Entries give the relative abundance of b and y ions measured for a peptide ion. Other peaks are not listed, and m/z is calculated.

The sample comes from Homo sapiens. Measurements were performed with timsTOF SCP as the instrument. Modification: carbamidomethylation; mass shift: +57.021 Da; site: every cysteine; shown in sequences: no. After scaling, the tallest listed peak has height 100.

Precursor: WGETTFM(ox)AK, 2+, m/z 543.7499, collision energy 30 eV
mz:365.1853 int:55 y3 | mz:373.1506 int:27 b3 | mz:512.2537 int:100 y4 | mz:613.3014 int:28 y5 | mz:714.3491 int:43 y6 |
mz:843.3917 int:29 y7 | mz:900.4131 int:28 y8

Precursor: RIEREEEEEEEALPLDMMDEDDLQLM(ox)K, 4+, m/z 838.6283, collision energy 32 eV
mz:294.1482 int:42 y2 | mz:407.2143 int:29 b6 2+ | mz:407.2323 int:31 y3 | mz:504.2393 int:50 y8 2+ | mz:535.2908 int:100 y4 |
mz:536.2569 int:75 b8 2+ | mz:561.7528 int:48 y9 2+ | mz:648.3749 int:24 y5 | mz:692.7933 int:47 y11 2+ | mz:729.8208 int:63 b11 2+ |
mz:763.4019 int:27 y6 | mz:765.3394 int:67 b12 2+ | mz:821.8814 int:88 b13 2+ | mz:878.4288 int:12 y7 | mz:926.9498 int:29 b15 2+ |
mz:984.4633 int:90 b16 2+ | mz:1007.4714 int:31 y8 | mz:1049.9835 int:46 b17 2+ | mz:1122.4983 int:24 y9 | mz:1253.5388 int:37 y10

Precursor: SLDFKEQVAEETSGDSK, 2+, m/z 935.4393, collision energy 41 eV
mz:234.1448 int:48 y2 | mz:316.1503 int:100 b3 | mz:349.1718 int:67 y3 | mz:406.1932 int:32 y4 | mz:493.2253 int:51 y5 |
mz:594.2729 int:26 y6 | mz:720.3563 int:67 b6 | mz:723.3156 int:48 y7 | mz:848.4149 int:28 b7 | mz:852.3582 int:64 y8 |
mz:923.3953 int:64 y9 | mz:1279.5648 int:48 y12

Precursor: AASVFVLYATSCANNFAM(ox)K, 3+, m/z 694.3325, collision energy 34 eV
mz:329.1819 int:57 b4 | mz:365.1853 int:100 y3 | mz:512.2537 int:66 y4 | mz:688.4028 int:50 b7 | mz:811.3767 int:76 y7 |
mz:971.4073 int:55 y8 | mz:1058.4393 int:51 y9

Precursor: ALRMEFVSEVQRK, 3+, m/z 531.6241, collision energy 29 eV
mz:341.2296 int:43 b3 | mz:423.2456 int:79 y7 2+ | mz:424.2284 int:62 b7 2+ | mz:431.2725 int:100 y3 | mz:530.3409 int:59 y4 |
mz:561.3011 int:62 y9 2+ | mz:601.3126 int:54 b5 | mz:659.3835 int:31 y5 | mz:746.4155 int:29 y6 | mz:748.3810 int:49 b6

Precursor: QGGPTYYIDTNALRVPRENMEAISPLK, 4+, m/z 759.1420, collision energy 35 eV
mz:357.2496 int:99 y3 | mz:441.2092 int:100 b5 | mz:444.2816 int:100 y4 | mz:604.2726 int:79 b6 | mz:1016.5160 int:46 b18 2+

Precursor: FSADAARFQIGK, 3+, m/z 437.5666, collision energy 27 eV
mz:317.2183 int:58 y3 | mz:445.7640 int:63 y8 2+ | mz:492.2089 int:45 b5 | mz:503.2774 int:64 y9 2+ | mz:538.7960 int:66 y10 2+ |
mz:582.3120 int:100 y11 2+ | mz:819.4835 int:48 y7 | mz:890.5207 int:44 y8 | mz:1005.5476 int:36 y9 | mz:1076.5847 int:29 y10

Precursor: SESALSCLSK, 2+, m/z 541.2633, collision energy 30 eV
mz:217.0819 int:83 b2 | mz:304.1139 int:42 b3 | mz:347.2289 int:45 y3 | mz:375.1510 int:54 b4 | mz:507.2596 int:50 y4 |
mz:594.2916 int:52 y5 | mz:707.3756 int:61 y6 | mz:735.2978 int:33 b7 | mz:778.4128 int:54 y7 | mz:865.4448 int:100 y8

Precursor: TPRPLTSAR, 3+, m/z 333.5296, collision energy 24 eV
mz:333.1881 int:94 y3 | mz:400.7405 int:79 y7 2+ | mz:434.2358 int:80 y4 | mz:449.2669 int:100 y8 2+ | mz:452.2616 int:72 b4 |
mz:565.3456 int:38 b5 | mz:644.3726 int:13 y6